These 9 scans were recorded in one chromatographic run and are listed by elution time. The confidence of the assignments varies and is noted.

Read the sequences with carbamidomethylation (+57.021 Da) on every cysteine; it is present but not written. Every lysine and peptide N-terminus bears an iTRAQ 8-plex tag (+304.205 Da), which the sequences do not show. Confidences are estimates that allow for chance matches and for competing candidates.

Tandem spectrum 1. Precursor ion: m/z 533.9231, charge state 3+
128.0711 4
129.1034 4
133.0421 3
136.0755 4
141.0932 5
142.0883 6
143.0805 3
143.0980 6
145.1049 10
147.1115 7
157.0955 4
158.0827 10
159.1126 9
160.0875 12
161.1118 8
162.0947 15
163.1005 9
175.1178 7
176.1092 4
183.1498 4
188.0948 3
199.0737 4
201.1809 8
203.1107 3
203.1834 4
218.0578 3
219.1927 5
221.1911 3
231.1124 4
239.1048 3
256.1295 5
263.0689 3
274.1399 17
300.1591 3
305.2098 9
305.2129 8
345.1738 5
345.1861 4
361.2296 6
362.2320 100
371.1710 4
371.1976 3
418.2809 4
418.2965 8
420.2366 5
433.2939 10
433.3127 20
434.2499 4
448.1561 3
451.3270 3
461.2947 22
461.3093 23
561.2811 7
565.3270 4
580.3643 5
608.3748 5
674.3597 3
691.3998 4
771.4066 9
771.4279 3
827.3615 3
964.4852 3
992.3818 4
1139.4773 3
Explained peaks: -
Rank 1: unidentified

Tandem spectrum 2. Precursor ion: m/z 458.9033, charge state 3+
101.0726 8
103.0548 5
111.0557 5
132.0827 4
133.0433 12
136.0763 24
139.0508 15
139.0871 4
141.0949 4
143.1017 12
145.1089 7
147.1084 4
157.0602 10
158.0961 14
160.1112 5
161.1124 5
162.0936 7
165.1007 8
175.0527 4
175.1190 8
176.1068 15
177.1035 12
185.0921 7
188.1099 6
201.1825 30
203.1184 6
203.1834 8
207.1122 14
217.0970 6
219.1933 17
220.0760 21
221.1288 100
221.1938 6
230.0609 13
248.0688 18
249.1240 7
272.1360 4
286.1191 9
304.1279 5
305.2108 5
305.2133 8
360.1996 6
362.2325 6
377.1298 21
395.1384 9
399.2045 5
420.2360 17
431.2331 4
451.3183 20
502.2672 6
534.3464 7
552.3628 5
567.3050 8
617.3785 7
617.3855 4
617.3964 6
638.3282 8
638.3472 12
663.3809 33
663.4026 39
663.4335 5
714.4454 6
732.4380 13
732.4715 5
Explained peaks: -
Rank 1: no confident match

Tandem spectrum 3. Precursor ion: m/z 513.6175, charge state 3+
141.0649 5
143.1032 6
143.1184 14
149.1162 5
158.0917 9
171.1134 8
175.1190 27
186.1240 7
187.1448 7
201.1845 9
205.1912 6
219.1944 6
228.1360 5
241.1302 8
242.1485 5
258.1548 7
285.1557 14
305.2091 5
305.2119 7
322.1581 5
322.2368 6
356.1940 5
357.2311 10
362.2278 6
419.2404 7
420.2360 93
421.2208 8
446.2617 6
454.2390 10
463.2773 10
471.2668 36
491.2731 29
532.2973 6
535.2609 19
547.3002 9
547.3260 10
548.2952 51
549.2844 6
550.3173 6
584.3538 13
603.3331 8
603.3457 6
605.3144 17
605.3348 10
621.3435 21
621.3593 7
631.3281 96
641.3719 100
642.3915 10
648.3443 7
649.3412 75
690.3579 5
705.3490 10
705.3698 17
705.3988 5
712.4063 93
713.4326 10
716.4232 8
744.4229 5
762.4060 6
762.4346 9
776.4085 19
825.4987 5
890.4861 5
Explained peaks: 716.4232 -> y3 +HQK; 362.2278 -> b1 +G; 463.2773 -> b2 +T; 550.3173 -> b3 +S; 621.3435 -> b4 +A; 532.2973 -> b3-H2O; 603.3457 -> b4-H2O; 690.3579 -> b5-H2O; 305.2091 -> cleaved tag
Rank 1: GTSASDHQK
ID confidence: very weak

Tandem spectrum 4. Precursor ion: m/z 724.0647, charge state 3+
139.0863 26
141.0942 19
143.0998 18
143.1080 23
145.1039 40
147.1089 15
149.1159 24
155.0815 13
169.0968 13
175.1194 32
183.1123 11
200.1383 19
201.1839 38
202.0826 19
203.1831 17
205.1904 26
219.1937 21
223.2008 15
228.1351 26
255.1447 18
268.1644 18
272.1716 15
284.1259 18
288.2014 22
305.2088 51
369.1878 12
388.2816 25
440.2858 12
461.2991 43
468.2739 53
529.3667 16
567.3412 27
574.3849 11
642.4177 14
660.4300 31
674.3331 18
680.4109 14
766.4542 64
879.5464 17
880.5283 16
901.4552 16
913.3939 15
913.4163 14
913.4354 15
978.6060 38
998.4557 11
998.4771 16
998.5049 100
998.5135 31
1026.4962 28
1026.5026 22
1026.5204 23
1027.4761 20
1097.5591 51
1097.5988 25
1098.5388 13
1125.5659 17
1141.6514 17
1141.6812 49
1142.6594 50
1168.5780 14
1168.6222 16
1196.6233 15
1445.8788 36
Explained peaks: 766.4542 -> y4; 1097.5591 -> y7 +TDD
Rank 1: ARQINVSTDDSEVK
ID confidence: very weak

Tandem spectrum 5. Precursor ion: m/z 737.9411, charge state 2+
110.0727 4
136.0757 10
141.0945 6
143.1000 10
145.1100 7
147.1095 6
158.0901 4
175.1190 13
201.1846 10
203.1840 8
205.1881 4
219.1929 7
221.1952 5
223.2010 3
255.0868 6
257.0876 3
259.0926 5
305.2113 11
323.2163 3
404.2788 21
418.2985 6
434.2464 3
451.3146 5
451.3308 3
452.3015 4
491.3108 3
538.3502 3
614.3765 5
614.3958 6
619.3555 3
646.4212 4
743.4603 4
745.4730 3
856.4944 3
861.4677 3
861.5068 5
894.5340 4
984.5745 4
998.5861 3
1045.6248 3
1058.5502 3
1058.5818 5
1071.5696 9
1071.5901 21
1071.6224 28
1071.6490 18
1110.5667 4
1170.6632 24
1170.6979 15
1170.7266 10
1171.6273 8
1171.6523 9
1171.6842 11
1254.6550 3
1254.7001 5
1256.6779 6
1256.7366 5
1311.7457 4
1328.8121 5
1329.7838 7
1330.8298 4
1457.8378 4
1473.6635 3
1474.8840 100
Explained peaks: -
Rank 1: unassigned

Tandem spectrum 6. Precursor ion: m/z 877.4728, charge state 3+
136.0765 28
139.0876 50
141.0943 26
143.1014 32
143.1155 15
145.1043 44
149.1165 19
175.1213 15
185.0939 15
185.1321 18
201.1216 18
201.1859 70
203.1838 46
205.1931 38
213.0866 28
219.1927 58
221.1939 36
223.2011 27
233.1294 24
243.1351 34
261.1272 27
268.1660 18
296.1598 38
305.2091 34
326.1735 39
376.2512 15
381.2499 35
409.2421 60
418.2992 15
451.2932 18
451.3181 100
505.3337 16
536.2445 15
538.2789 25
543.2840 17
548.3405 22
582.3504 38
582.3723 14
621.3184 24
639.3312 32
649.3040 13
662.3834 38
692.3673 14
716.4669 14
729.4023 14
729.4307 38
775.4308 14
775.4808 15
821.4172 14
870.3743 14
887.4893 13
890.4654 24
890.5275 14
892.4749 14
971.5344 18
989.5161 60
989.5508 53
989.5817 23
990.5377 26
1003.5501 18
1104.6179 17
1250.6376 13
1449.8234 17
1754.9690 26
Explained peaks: -
Rank 1: unassigned

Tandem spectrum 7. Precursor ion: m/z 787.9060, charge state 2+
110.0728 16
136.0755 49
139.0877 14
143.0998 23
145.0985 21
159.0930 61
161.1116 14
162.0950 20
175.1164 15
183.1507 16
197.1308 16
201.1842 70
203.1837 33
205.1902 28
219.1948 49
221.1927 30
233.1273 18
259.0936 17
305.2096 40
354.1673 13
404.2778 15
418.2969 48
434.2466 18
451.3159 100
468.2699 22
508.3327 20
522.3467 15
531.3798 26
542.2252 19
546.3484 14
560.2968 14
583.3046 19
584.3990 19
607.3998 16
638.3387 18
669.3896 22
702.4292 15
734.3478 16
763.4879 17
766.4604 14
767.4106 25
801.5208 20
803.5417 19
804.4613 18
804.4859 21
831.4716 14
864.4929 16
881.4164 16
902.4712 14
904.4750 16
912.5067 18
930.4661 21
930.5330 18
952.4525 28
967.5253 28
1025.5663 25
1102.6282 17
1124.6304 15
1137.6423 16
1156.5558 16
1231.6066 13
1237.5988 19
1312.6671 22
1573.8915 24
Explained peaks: -
Rank 1: unassigned

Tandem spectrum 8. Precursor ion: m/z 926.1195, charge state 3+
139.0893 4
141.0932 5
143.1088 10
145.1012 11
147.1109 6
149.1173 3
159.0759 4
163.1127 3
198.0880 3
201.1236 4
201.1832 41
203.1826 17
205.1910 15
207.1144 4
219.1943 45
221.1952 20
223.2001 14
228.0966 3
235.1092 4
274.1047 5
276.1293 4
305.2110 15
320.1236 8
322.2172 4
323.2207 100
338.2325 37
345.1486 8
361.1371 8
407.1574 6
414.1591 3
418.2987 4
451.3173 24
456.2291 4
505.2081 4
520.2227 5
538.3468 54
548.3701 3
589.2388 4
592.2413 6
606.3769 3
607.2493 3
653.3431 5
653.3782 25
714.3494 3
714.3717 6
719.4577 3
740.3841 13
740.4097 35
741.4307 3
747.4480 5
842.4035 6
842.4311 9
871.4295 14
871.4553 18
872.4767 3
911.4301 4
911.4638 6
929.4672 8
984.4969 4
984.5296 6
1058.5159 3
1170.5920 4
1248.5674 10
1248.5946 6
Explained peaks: -
Rank 1: unknown

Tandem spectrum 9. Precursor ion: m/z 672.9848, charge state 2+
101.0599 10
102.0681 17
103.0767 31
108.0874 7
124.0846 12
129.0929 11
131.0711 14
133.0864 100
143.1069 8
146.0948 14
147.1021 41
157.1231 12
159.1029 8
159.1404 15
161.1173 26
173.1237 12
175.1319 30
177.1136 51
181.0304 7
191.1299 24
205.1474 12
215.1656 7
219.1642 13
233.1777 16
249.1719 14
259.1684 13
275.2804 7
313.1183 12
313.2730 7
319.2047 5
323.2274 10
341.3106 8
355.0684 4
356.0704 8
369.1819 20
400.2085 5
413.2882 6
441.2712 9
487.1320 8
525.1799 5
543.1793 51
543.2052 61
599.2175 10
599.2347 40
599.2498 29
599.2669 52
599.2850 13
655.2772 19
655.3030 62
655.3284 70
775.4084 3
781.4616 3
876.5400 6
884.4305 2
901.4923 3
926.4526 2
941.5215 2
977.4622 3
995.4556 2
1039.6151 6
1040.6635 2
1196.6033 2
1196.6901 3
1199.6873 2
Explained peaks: -
Rank 1: unknown

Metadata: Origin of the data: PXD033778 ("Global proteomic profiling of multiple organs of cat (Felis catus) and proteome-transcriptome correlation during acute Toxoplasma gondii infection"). The specimen is from Felis catus. Sample details: time: 7 days post-infection. Protease for the digest: trypsin. Spectra from TripleTOF 5600.